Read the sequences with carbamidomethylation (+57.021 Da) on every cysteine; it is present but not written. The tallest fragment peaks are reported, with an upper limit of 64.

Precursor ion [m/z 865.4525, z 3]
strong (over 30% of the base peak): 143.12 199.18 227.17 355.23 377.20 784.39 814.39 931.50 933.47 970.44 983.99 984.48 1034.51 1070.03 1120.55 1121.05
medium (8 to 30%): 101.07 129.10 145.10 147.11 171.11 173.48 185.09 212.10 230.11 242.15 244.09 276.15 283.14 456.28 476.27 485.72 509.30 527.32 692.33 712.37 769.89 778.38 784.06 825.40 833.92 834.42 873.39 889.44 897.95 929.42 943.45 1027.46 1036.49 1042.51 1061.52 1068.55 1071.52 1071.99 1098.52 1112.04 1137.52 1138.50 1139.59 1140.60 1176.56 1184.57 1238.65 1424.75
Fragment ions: immonium Q (101.07); y1-H2O (129.10); internal VA-CO (143.12); y1 (147.11); internal VA (171.11); a2 (199.18); internal QT-H2O (212.10); b2 (227.17); internal QT (230.11); internal LQ (242.15); internal QD (244.09); y2 (276.15); b3 (355.23); y3 (377.20); b4 (456.28); y4 (476.27); b5-H2O (509.30); b5 (527.32); y14++ (712.37); y15++ (769.89); y16-NH3++ (825.40); y16++ (833.92); y16++ isotope (834.42); y17-NH3++ (889.44); y17++ (897.95); y9 (931.50); y18++ (933.47); y19++ (983.99); y19++ isotope (984.48); y20++ (1034.51); y21-NH3++ (1061.52); y10 (1068.55); y21++ (1070.03); y22-NH3++ (1112.04); y22++ (1120.55); y22++ isotope (1121.05); y11 (1139.59); y23++ (1184.57); y12 (1238.65)
Leading candidate: LLQTATTAQQDGQVAHPTGTVVTEK, 99%
Mods: none
Intensity explained: 71%
Cleavages seen: 18 of 24
Species: Labeo rohita
Precursor neutral mass: 2593.336 Da
Order not fixed by the main ion series: G12-Q13, P17-V21

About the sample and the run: Sample origin: Labeo rohita. Recorded for this sample: material: intestine tissue; treatment: vehicle (PBS injection); time: 48 hours post infection. Peptides were produced with trypsin as the protease. The measurements used Orbitrap Fusion as the mass spectrometer and HCD for fragmentation.